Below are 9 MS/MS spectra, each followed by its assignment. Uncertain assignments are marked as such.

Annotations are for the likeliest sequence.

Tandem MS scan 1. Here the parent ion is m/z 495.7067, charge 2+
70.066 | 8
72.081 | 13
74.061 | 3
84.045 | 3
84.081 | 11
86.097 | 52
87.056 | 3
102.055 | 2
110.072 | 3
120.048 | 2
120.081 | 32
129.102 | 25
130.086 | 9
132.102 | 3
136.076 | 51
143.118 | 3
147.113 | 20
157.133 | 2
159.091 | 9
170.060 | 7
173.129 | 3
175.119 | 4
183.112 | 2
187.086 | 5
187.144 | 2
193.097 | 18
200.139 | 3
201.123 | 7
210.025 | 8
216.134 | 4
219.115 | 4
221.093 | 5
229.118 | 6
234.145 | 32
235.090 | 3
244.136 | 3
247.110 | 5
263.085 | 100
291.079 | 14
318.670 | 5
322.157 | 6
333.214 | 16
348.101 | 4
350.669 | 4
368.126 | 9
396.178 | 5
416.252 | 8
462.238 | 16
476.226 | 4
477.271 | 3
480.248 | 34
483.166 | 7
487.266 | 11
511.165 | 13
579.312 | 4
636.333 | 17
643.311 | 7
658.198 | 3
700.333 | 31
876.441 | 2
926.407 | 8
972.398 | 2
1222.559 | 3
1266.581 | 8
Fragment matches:
147.113 → y1
234.145 → y2
333.214 → y3
480.248 → y4
643.311 → y5
322.157 → y5++
700.333 → y6
350.669 → y6++
291.079 → b2
348.101 → b3
511.165 → b4
658.198 → b5
129.102 → y1-H2O
130.086 → y1-NH3
216.134 → y2-H2O
416.252 → y4-CH4SO
462.238 → y4-H2O
579.312 → y5-CH4SO
636.333 → y6-CH4SO
318.670 → y6-CH4SO++
263.085 → a2
483.166 → a4
193.097 → int. GY-CO
219.115 → int. M(ox)V-CO
221.093 → int. GY
247.110 → int. M(ox)V
368.126 → int. GYM(ox)
72.081 → Imm-V
84.081 → Imm-K-NH3
120.081 → Imm-F
136.076 → Imm-Y
Call: C(pyrocam)FGYM(ox)VSK - more likely than not, 75% / something else - less likely, 25%
Observed mass: 989.399 Da

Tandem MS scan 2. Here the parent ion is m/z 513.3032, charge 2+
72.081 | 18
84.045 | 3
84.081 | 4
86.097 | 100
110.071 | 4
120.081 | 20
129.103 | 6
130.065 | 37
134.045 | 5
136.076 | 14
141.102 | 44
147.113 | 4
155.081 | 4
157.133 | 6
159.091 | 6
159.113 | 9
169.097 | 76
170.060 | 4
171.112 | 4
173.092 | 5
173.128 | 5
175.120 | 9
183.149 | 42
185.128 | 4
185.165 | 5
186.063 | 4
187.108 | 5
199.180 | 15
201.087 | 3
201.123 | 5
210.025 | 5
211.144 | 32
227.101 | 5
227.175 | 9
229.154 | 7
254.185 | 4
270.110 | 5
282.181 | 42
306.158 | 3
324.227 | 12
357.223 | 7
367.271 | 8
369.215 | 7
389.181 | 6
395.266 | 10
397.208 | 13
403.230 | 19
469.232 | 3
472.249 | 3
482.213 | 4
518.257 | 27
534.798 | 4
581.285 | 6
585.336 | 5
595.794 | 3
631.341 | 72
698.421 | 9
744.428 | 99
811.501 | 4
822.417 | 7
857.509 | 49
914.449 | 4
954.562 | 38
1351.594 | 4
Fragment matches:
175.120 → y1
403.230 → y3
518.257 → y4
631.341 → y5
744.428 → y6
857.509 → y7
954.562 → y8
169.097 → b2
282.181 → b3
395.266 → b4
141.102 → a2
254.185 → a3
367.271 → a4
183.149 → int. PI-CO
199.180 → int. II-CO
211.144 → int. PI
227.175 → int. II
324.227 → int. PII
86.097 → Imm-L/I
Call: APIIIDLS(fo)R - highly likely, 90%
Cleavages seen: 7 of 8
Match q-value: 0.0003
Observed mass: 1024.592 Da

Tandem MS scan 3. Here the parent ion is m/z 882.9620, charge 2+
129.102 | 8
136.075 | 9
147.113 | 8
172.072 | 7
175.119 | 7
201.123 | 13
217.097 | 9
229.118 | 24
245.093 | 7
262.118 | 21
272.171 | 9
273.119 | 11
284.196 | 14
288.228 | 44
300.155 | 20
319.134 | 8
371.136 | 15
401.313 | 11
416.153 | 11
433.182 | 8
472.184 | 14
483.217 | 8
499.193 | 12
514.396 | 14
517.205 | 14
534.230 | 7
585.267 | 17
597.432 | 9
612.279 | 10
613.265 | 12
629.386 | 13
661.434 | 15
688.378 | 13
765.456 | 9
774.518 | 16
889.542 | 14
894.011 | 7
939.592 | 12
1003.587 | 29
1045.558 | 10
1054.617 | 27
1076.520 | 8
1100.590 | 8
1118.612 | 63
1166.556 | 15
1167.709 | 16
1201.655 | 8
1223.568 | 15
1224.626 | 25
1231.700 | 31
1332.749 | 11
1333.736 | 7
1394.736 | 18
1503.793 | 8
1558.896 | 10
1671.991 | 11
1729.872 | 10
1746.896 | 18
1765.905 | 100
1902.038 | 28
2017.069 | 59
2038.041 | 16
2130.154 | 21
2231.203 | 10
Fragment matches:
147.113 → y1
765.456 → y7
1224.626 → y11
1394.736 → y13
229.118 → b2
300.155 → b3
129.102 → y1-H2O
201.123 → a2
136.075 → Imm-Y
Call: VEAAGLS(fo)MNVSLAAYLK - less likely, 35% / something else - more likely than not, 65%
Observed mass: 1763.909 Da

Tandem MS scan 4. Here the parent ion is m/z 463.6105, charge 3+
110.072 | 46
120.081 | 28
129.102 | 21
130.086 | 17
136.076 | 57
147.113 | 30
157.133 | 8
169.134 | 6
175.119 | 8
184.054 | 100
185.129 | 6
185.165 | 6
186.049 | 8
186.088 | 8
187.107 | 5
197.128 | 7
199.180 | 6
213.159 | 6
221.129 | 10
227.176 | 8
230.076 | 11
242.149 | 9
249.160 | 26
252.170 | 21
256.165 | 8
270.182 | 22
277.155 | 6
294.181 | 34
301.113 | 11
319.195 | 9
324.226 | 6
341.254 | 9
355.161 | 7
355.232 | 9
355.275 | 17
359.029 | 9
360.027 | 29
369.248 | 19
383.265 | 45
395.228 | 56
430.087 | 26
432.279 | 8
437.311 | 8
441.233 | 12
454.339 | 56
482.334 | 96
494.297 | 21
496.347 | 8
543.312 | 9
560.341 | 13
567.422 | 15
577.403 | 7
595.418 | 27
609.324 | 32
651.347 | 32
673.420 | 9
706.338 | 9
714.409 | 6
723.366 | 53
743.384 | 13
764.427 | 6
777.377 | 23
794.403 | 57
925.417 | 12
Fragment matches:
147.113 → y1
294.181 → y2
395.228 → y3
494.297 → y4
609.324 → y5
723.366 → y6
794.403 → y7
270.182 → b2
383.265 → b3
482.334 → b4
595.418 → b5
130.086 → y1-NH3
277.155 → y2-NH3
706.338 → y6-NH3
777.377 → y7-NH3
252.170 → b2-H2O
577.403 → b5-H2O
129.102 → a1
454.339 → a4
567.422 → a5
157.133 → int. IA-CO
185.129 → int. IA
185.165 → int. LV-CO
186.088 → int. AN
199.180 → int. LL-CO
213.159 → int. LV
227.176 → int. LL
230.076 → int. ND
301.113 → int. AND
120.081 → Imm-F
Call: (fo)-KLLVIANDVTFK - highly likely, 85% / K(fo)LLVIANDVTFK - less likely, 5%
Localization is not certain.
Cleavages seen: 10 of 11
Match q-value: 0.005
Observed mass: 1387.810 Da

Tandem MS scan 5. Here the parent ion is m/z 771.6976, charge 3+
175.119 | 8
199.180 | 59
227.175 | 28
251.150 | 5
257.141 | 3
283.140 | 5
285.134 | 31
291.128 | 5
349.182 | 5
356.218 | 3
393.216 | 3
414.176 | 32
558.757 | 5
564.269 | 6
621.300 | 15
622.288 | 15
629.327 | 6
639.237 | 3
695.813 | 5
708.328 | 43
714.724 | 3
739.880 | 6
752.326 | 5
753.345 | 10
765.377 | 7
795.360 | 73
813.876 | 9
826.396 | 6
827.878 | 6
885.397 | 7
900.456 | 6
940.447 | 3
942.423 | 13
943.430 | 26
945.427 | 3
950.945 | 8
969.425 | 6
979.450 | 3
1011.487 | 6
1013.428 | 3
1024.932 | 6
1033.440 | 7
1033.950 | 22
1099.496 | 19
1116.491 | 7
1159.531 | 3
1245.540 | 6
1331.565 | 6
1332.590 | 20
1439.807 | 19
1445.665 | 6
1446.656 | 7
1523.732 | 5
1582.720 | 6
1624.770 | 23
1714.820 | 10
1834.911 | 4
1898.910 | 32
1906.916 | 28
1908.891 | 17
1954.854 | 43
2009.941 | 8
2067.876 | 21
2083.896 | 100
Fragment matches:
393.216 → y3
900.456 → y8
1714.820 → y16
1898.910 → y18
285.134 → b2
414.176 → b3
1011.487 → y9-NH3
1834.911 → y18-CH4SO
2009.941 → y19-H2O
257.141 → a2
Call: FHEPSPSSVGQMQGVDHVVM(ox)K as its M+1 isotope - about even, 50% / something else - about even, 50%
Observed mass: 2312.071 Da (M+1 peak)

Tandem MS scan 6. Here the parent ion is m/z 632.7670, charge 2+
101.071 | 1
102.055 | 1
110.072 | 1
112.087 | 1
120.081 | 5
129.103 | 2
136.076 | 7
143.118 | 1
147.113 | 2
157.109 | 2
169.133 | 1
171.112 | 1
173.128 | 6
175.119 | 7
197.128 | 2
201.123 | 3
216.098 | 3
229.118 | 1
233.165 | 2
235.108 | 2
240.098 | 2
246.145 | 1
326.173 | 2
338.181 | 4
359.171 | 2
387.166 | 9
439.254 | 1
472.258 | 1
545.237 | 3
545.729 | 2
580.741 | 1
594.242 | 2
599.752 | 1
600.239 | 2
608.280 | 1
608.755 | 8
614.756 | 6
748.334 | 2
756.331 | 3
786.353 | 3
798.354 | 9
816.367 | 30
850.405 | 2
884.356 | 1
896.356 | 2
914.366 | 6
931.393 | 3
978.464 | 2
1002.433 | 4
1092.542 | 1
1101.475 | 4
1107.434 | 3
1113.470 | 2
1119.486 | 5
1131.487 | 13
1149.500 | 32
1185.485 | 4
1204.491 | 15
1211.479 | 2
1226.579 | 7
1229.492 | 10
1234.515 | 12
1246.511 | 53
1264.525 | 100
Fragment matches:
175.119 → y1
931.393 → y8
1002.433 → y9
1149.500 → y10
157.109 → y1-H2O
914.366 → y8-NH3
1131.487 → y10-H2O
235.108 → a2
1264.525 → p
101.071 → Imm-Q
112.087 → Imm-R-NH3
120.081 → Imm-F
Call: DFADSFLGAQR, carrying a calcium ion in place of two protons (+37.947 Da) at an undetermined site - about even, 40% / something else - about even, 60%
Observed mass: 1263.519 Da

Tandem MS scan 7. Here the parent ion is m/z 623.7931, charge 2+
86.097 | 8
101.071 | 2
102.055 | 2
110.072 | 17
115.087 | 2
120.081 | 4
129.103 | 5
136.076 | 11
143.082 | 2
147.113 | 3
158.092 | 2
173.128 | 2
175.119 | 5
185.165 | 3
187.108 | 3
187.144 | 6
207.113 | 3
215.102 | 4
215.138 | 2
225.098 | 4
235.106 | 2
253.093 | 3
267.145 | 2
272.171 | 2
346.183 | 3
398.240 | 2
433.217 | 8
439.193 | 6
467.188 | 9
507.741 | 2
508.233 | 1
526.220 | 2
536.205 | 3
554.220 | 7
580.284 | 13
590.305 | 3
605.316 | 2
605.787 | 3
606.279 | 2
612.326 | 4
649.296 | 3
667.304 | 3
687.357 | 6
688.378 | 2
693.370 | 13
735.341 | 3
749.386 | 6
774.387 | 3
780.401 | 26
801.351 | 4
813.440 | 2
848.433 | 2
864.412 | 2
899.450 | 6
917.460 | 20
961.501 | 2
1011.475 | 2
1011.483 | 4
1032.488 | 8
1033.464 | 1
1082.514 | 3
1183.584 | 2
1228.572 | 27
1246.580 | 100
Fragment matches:
175.119 → y1
346.183 → y4
433.217 → y5
580.284 → y6
693.370 → y7
780.401 → y8
917.460 → y9
1032.488 → y10
215.102 → b2
467.188 → b4
554.220 → b5
667.304 → b6
508.233 → b10++
158.092 → y1-NH3
899.450 → y9-H2O
507.741 → y10-H2O++
536.205 → b5-H2O
649.296 → b6-H2O
187.108 → a2
439.193 → a4
1246.580 → p
207.113 → int. FS-CO
225.098 → int. HS
235.106 → int. FS
253.093 → int. DH
86.097 → Imm-L/I
110.072 → Imm-H
120.081 → Imm-F
Call: (fo)-SVDHSLFSGGGR - more likely than not, 75% / S(fo)VDHSLFSGGGR - less likely, 15%
Localization is not certain.
Observed mass: 1245.572 Da

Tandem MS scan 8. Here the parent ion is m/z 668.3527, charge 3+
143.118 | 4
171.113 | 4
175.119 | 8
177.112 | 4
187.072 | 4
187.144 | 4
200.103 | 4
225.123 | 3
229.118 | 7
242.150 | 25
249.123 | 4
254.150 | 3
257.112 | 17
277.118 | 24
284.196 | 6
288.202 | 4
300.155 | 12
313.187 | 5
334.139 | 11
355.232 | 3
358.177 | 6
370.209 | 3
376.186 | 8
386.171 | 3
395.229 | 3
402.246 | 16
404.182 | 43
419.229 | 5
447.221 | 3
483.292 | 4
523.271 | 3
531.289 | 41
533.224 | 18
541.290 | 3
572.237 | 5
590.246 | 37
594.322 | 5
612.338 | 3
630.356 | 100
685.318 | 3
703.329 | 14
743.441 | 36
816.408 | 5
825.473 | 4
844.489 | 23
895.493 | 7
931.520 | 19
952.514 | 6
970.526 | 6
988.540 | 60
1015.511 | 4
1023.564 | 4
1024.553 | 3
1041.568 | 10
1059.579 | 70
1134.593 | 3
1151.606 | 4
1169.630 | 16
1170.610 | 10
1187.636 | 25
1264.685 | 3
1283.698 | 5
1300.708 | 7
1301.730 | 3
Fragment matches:
175.119 → y1
288.202 → y2
402.246 → y3
531.289 → y4
630.356 → y5
743.441 → y6
844.489 → y7
931.520 → y8
988.540 → y9
1059.579 → y10
1187.636 → y11
594.322 → y11++
257.112 → b2
404.182 → b3
533.224 → b4
590.246 → b5
703.329 → b6
816.408 → b7
1015.511 → b9
970.526 → y9-H2O
1041.568 → y10-H2O
1169.630 → y11-H2O
1170.610 → y11-NH3
1283.698 → y12-NH3
386.171 → b3-H2O
572.237 → b5-H2O
685.318 → b6-H2O
229.118 → a2
376.186 → a3
143.118 → int. GI-CO
171.113 → int. GI
187.072 → int. EG
200.103 → int. QA
242.150 → int. LQ
249.123 → int. FE-CO
277.118 → int. FE
284.196 → int. GIL
300.155 → int. EGI
313.187 → int. LQA
334.139 → int. FEG
355.232 → int. ILQ
370.209 → int. LQAG
447.221 → int. LFEG
Call: (fo)-DLFEGILQAGSTIVENLR - highly likely, 85% / something else - less likely, 15%
Cleavages seen: 16 of 17
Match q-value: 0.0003
Observed mass: 2002.036 Da

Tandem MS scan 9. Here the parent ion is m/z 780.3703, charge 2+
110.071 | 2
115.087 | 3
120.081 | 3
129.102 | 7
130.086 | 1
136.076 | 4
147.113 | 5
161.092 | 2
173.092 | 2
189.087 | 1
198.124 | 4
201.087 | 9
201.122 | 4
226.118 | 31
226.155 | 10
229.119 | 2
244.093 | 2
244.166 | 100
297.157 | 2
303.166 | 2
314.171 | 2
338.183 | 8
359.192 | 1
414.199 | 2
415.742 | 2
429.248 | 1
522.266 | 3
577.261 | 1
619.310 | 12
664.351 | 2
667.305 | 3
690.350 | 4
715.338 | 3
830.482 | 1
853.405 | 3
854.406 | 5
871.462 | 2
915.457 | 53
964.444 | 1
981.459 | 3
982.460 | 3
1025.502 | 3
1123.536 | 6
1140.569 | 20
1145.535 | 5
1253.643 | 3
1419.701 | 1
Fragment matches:
338.183 → y2
667.305 → y5
853.405 → y7
981.459 → y8
414.199 → b4
577.261 → b5
964.444 → y8-NH3
136.076 → Imm-Y
854.406 → y7 iso1
982.460 → y8 iso1
Call: LGDQYQSVVDDYR as its M+2 isotope - more likely than not, 80% / something else - less likely, 20%
Observed mass: 1558.726 Da (M+2 peak)

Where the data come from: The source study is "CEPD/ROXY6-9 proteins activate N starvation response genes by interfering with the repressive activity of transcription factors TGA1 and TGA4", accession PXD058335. The sample was taken from Arabidopsis thaliana. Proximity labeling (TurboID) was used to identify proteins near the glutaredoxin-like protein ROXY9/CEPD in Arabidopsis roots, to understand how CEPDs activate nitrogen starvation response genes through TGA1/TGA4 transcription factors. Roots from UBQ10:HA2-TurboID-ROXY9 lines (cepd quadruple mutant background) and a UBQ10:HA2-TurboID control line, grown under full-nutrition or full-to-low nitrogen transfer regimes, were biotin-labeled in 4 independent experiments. Digestion enzyme: trypsin. Acquired on Q Exactive HF. These are deconvoluted peaks, so an ion of higher charge, the precursor included, can appear at its 1+ m/z.